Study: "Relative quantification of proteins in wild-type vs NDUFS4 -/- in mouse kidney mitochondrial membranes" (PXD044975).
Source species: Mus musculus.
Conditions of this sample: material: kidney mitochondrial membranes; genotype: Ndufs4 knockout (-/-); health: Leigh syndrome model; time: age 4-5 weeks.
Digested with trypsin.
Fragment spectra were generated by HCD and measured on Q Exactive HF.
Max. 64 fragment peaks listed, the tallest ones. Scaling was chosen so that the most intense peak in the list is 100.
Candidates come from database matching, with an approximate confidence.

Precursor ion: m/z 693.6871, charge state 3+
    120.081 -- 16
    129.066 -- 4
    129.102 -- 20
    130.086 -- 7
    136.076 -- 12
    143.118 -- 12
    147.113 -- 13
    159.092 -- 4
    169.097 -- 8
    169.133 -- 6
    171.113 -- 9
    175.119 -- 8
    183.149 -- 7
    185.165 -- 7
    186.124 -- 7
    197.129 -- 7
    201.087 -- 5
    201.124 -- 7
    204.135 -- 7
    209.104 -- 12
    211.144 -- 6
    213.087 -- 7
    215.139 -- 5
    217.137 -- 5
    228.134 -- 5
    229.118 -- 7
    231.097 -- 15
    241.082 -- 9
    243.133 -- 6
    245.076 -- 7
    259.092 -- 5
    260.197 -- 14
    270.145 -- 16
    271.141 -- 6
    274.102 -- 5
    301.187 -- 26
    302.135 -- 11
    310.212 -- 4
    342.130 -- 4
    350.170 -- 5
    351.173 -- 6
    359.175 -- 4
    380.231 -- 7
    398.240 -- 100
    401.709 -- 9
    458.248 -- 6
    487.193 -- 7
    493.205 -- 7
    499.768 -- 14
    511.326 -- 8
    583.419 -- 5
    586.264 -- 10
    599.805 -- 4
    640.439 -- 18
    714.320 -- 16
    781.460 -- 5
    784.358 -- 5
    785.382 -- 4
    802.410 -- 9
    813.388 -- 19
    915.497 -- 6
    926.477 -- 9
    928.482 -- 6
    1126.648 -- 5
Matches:
#1 AHYDVQVIDEQGNVLPPGK | almost certain, 99%
Mods: none | Calculated monoisotopic mass: 2078.0433 Da | Explained intensity: 46% | Backbone bonds with an ion: 12 of 18 | From protein: Acyl-coenzyme A synthetase ACSM2, mitochondrial (Acsm2, Q8K0L3) | Location: 389-407 | Species: Mus musculus | Neutral mass: 2078.039 Da
Marked peaks: y1-H2O at 129.10; y1-NH3 at 130.09; imm. Y at 136.08; y1 at 147.11; y2-H2O at 186.12; y2 at 204.14; b2 at 209.10; GNV internal at 271.14; y3 at 301.19; VLP internal at 310.21; y4-H2O at 380.23; y4 at 398.24; b4 at 487.19; y5 at 511.33; b5 at 586.26; b6 at 714.32; y8 at 781.46; b7 at 813.39; b8 at 926.48